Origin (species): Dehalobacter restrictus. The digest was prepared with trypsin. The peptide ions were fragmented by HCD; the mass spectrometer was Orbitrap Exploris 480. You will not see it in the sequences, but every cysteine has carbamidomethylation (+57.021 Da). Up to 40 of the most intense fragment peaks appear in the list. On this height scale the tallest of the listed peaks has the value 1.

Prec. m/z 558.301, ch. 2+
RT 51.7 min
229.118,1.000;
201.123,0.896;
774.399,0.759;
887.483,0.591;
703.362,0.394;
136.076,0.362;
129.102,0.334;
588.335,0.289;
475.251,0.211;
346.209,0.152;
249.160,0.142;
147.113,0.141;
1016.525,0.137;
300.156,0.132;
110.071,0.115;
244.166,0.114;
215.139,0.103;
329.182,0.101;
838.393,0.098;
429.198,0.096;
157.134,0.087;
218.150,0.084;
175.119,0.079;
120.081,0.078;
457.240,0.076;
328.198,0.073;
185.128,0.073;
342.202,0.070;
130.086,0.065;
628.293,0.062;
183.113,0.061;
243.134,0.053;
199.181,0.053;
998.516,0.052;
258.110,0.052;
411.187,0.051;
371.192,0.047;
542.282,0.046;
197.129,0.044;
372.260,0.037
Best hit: VEIADIEQAK
Estimated probability: 99%
PTMs: none | Formula: C48H82N12O18 | Monoisotopic mass: 1114.5870 Da | Source protein: Probable transcriptional regulatory protein GQ588_09005 (GQ588_09005, A0A857DJT9) | Residues: 209-218 | Precursor neutral mass: 1114.587 Da
Ions assigned:
229.12,b2
201.12,a2
774.40,y7
887.48,y8
703.36,y6
129.10,y1-18
588.34,y5
475.25,y4
346.21,y3
147.11,y1
1016.53,y9
300.16,internal-IAD
215.14,internal-EI-28
329.18,y3-17
429.20,internal-EIAD
157.13,internal-IA-28
218.15,y2
457.24,y4-18
328.20,y3-18
185.13,internal-IA
342.20,b3
130.09,y1-17
243.13,internal-EI
998.52,y9-18
258.11,internal-EQ
371.19,internal-IEQ